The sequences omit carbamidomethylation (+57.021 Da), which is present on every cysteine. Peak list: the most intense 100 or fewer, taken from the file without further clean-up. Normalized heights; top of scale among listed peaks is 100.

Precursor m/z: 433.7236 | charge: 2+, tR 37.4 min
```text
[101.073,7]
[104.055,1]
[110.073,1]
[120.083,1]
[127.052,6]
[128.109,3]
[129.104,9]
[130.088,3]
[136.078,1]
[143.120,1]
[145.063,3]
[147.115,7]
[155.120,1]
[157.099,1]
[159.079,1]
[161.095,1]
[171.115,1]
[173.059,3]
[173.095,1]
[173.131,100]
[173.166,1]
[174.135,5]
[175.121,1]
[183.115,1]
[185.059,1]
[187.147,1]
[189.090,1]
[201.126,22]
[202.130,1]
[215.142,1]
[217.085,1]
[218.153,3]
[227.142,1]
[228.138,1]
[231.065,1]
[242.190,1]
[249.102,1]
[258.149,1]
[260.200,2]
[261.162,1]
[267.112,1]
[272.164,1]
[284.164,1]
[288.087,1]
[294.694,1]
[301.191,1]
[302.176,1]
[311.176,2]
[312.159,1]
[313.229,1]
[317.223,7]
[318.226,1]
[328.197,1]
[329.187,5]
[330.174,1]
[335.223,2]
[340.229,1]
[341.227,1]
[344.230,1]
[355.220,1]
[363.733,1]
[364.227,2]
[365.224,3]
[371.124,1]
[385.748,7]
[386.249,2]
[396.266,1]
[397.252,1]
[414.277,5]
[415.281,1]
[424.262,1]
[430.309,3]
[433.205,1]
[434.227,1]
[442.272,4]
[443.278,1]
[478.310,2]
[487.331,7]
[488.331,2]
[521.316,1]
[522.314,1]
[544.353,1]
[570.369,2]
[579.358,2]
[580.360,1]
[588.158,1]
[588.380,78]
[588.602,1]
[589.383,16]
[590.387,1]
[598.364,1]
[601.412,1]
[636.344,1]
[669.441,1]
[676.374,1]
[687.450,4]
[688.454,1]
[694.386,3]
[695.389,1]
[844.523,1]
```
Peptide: GDDTLFAK, confident
Formula: C38H59N9O14 | Bond coverage: 6 of 7 | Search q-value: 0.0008 | Precursor neutral mass: 865.433 Da | Peptide ends: one end was not made by the enzyme
Interpreted peaks: 120.083 -> immonium F, 129.104 -> y1-H2O, 130.088 -> y1-NH3, 145.063 -> a2, 147.115 -> y1, 173.059 -> b2, 201.126 -> y2-NH3, 202.130 -> y2-NH3 M+1, 218.153 -> y2, 288.087 -> b3, 365.224 -> y3, 371.124 -> b4-H2O, 478.310 -> y4, 579.358 -> y5, 580.360 -> y5 M+1, 676.374 -> y6-H2O, 694.386 -> y6, 695.389 -> y6 M+1

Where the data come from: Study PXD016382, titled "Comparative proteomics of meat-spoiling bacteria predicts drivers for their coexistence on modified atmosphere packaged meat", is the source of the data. Proteolysis: trypsin. Note that the data were acquired on Q Exactive HF-X with HCD fragmentation.